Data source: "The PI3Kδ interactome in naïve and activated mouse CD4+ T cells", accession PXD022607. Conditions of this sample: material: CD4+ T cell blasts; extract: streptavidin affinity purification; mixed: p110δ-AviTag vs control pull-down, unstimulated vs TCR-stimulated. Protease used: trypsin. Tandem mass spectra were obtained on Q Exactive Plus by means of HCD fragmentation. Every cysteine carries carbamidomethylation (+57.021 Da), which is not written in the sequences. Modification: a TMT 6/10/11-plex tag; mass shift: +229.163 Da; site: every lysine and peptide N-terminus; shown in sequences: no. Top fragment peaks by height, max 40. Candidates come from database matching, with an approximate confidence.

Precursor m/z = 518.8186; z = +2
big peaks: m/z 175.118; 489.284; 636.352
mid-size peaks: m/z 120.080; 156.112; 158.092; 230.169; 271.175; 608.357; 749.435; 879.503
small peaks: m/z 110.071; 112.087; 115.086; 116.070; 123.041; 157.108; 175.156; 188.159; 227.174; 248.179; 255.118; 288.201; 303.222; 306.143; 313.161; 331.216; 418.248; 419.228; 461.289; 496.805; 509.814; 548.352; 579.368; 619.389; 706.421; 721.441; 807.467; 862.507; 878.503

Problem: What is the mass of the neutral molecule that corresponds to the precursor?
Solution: Subtract 1.00728 from the m/z and multiply the result by 2: 1035.623 Da.

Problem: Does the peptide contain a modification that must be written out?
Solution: No reportable modification.

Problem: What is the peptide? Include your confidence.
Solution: TSAFILR
Certainty: confident, 99%

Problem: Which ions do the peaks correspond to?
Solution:
- 175.118: y1
- 288.201: y2
- 548.352: y4
- 619.389: y5
- 706.421: y6
- 331.216: b1
- 418.248: b2
- 489.284: b3
- 636.352: b4
- 749.435: b5
- 157.108: y1-18
- 158.092: y1-17
- 271.175: y2-17
- 303.222: a1
- 461.289: a3
- 608.357: a4
- 721.441: a5
- 509.814: parent-18^2+
- 227.174: IL internal
- 306.143: SAF internal
- 419.228: SAFI internal
- 112.087: immonium R-17
- 120.080: immonium F
- 230.169: tag ion